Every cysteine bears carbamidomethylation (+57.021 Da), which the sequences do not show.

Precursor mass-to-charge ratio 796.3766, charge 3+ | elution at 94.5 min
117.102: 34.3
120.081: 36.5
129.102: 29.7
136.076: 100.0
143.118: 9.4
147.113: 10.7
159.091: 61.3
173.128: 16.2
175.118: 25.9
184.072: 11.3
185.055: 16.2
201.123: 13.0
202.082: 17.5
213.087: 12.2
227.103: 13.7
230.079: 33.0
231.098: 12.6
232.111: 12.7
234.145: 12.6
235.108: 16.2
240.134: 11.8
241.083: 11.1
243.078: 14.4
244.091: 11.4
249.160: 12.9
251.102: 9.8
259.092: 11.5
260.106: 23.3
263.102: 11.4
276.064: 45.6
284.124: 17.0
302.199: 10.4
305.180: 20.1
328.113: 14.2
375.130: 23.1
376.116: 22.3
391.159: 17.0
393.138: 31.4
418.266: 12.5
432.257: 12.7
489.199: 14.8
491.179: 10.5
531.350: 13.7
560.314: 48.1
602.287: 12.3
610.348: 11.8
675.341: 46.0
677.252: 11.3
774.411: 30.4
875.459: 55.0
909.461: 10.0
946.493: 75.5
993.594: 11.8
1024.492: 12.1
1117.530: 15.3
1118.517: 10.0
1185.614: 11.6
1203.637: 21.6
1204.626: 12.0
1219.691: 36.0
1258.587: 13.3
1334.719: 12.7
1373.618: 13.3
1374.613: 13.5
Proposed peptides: {"EESYWFNEVGTVATVDQSGIR": 0.90}
Modifications: none
Elemental formula: C105H155N27O37
Theoretical neutral mass: 2386.1077 Da
Precursor error: +0.1 ppm
Stretches of unproven order: S3-V9, G10-V12, S18-I20
Identified fragments:
120.081,imm. F
136.076,imm. Y
159.091,imm. W
173.128,int TV-CO
175.118,y1
201.123,int TV
231.098,a2
241.083,b2-H2O
244.091,int NE
251.102,int SY
259.092,b2
328.113,b3-H2O
391.159,int FNE
432.257,y4
491.179,b4-H2O
560.314,y5
675.341,y6
677.252,b5-H2O
774.411,y7
875.459,y8
946.493,y9
1185.614,y12-H2O
1203.637,y12

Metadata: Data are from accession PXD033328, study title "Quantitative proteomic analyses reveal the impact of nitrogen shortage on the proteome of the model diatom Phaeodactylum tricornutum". Source species: Phaeodactylum tricornutum. The study provides a reference proteome of the model diatom Phaeodactylum tricornutum under nitrogen shortage. Cells were grown for 7 days in triplicate flasks in nitrogen-rich (10N10P) or nitrate-free (00N10P) artificial seawater medium, and proteomes were compared by label-free quantitative proteomics. Sample details: strain: Pt1 CCMP2561; material: cells; time: 7 days. Digest: trypsin. Instrument and fragmentation method: Q Exactive HF, HCD.